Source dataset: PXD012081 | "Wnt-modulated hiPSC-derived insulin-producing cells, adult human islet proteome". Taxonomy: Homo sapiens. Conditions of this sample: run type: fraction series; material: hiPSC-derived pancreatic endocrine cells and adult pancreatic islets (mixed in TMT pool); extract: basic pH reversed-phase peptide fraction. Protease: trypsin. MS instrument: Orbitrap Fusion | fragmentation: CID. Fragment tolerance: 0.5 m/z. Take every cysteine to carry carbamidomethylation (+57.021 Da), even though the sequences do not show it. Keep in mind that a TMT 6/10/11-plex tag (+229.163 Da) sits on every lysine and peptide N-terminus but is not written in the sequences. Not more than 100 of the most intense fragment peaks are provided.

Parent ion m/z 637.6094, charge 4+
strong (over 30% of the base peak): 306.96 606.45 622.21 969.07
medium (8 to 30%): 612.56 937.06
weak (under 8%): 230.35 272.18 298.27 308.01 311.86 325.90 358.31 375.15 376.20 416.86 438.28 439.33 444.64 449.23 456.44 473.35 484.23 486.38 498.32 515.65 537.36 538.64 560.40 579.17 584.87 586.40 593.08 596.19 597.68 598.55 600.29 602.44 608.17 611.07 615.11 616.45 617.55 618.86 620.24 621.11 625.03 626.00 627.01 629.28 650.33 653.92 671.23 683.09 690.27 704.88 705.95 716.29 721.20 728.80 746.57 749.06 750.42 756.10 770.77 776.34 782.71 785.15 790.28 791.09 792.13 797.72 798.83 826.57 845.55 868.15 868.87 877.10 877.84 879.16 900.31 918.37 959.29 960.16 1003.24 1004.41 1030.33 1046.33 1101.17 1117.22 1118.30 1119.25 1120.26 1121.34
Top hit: AHVIVM(ox)AATNRPNSIDPALRR (confident)
Monoisotopic mass: 2546.4066 Da | Mass error: +0.7 ppm | Protein match: Transitional endoplasmic reticulum ATPase (VCP, P55072) | Position in protein: 339-359 | Observed mass: 2546.408 Da | Residues whose order the peaks leave open: A1-H2, A7-D16, P17-R21
Ions assigned: 306.96 [y5++], 612.56 [y5+], 537.36 [b3+], 438.28 [b2+], 325.90 [b4++], 900.31 [y16++], 826.57 [y15++], 650.33 [b4+]